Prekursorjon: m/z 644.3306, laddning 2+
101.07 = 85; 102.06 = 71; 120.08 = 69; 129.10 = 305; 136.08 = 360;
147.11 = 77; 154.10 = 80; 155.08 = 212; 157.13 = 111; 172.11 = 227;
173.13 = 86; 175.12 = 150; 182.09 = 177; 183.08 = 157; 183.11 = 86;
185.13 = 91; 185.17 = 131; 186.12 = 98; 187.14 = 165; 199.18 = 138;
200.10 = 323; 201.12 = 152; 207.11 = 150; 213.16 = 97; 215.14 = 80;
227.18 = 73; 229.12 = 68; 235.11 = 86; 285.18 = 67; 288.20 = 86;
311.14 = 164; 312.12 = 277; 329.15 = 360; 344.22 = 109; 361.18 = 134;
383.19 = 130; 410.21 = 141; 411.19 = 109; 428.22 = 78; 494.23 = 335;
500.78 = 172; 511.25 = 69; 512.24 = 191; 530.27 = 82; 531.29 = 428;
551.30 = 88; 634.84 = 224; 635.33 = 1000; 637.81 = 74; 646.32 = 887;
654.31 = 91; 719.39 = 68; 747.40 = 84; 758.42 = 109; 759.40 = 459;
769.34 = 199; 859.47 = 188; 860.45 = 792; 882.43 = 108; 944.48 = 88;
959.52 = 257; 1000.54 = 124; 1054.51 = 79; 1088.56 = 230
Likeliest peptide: QAEVTIN[+0.9840]GIGER (prob. 0.99)
Modified residues: deamidation on N7; Intensity explained: 62%; Neutral mass: 1286.647 Da; Order not shown by the fragments: Q1-A2, G8-I9, G10-E11
Peak assignments: {"precursor-H2O^2+": 635.33, "y6": 646.32, "y8": 860.45, "y7": 759.40, "y5": 531.29, "b3": 329.15, "b2": 200.10, "b3-NH3": 312.12, "y9": 959.52, "y10": 1088.56, "a2": 172.11, "b5-NH3": 512.24, "b2-H2O": 182.09, "int. TI-CO": 187.14, "b3-H2O": 311.14, "b2-NH3": 183.08, "int. VT": 201.12, "y1": 175.12, "b4-H2O": 410.21, "y3": 361.18, "b4-NH3": 411.19, "int. VT-H2O": 183.11, "int. VT-CO": 173.13, "a1": 101.07, "int. TI": 215.14, "b4": 428.22, "Imm-E": 102.06, "b5-H2O": 511.25, "int. EV": 229.12}

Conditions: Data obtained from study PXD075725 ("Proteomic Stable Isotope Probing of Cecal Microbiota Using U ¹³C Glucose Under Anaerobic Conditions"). Sample conditions: organism: mouse cecal microbiota; treatment: 100% U-13C glucose labelling; medium: deoxygenated M9 medium with 0.3 g/L sodium thioglycolate; setting: anaerobic incubation. For digestion, trypsin was used. The mass spectrometer used was Orbitrap Fusion Lumos, with HCD as the fragmentation method.